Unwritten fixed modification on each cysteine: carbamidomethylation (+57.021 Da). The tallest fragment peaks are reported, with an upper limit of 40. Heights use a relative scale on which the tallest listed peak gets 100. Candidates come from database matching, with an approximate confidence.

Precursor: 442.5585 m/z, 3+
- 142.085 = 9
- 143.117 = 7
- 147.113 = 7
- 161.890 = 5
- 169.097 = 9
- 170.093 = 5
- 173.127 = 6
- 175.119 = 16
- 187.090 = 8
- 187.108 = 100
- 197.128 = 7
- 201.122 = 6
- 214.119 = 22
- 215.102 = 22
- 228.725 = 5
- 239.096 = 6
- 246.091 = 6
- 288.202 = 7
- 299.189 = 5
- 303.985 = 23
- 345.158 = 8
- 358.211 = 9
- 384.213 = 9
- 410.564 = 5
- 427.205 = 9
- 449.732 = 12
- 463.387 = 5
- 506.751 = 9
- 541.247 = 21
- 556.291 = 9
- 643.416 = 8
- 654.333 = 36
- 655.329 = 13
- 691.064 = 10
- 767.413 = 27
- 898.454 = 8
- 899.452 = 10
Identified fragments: 175.12 -> y1, 187.11 -> a2, 214.12 -> int VN, 215.10 -> b2, 246.09 -> int NM, 345.16 -> int VNM, 384.21 -> y6^2+, 427.21 -> y3, 449.73 -> y7^2+, 506.75 -> y8^2+, 541.25 -> y4, 556.29 -> y9^2+, 654.33 -> y5, 767.41 -> y6, 898.45 -> y7, 899.45 -> b8
Suggested sequence: DVVNMLLNHDR (0.99)
Modifications: none
Formula: C55H92N18O18S
Monoisotopic mass: 1324.6558 Da
Mass error: -1.6 ppm
Share of listed intensity explained: 66%
Backbone bonds with an ion: 8 of 10
Source protein: Glycogen phosphorylase, brain form (PYGB, Q3B7M9)
Protein positions: 761-771

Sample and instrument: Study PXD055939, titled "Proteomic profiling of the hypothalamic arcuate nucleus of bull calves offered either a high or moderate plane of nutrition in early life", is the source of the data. Origin (species): Bos taurus. The sample: material: hypothalamic arcuate nucleus. Proteolysis: trypsin. Peptides were fragmented with HCD and the spectra were recorded on Q Exactive HF.